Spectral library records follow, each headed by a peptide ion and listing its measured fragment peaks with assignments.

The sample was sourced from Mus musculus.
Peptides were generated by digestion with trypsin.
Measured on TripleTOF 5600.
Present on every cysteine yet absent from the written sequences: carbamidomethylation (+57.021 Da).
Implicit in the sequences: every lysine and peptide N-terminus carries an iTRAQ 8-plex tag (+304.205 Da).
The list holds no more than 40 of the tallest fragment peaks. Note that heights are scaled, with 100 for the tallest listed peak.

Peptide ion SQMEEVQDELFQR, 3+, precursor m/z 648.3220
136.077 19
143.105 15
147.109 15
158.092 15 y1-NH3
160.089 18
175.120 43 y1
201.186 18
203.184 12
219.188 11
245.078 14 internal-DE
255.088 24
259.097 12
286.149 14 y2-NH3
303.177 15 y2
305.211 15 whole tag
374.232 32
376.250 28
392.242 29 b1
434.254 13
450.249 32 y3
490.334 13
492.302 14 a2
502.291 24 b2-H2O
520.300 100 b2
535.292 11
563.327 27 y4
602.421 17
623.346 18 a3
651.343 54 b3
692.377 48 y5
752.384 11
780.385 41 b4
807.399 66 y6
814.402 21
909.414 57
909.443 28 b5
918.432 29 y7-NH3
935.460 53 y7
1034.517 15 y8
1163.560 12 y9
Conf.: almost certain

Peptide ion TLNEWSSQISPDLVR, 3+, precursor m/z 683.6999
130.065 45
132.080 13
136.075 34
158.091 13 y1-NH3
159.091 86 imm W
175.118 41 y1
201.182 16
213.087 21 internal-PD
216.097 14 internal-SQ
300.119 19 internal-SPD
305.209 17 whole tag
326.171 14 internal-PDL
387.271 41 y3
388.244 23
399.196 27
406.257 31 b1
416.224 46
468.272 45
502.295 12 y4
519.341 23 b2
529.310 14
581.356 48
599.348 36 y5
633.381 47 b3
686.383 90 y6
692.368 35
734.437 18 a4
744.420 25 b4-H2O
762.427 100 b4
799.465 64 y7
848.458 54
888.465 15
910.496 13 y8-NH3
919.493 36
959.507 31
1014.550 23 y9
1030.538 28
1030.570 18
1101.567 21
1101.597 20 y10
Conf.: almost certain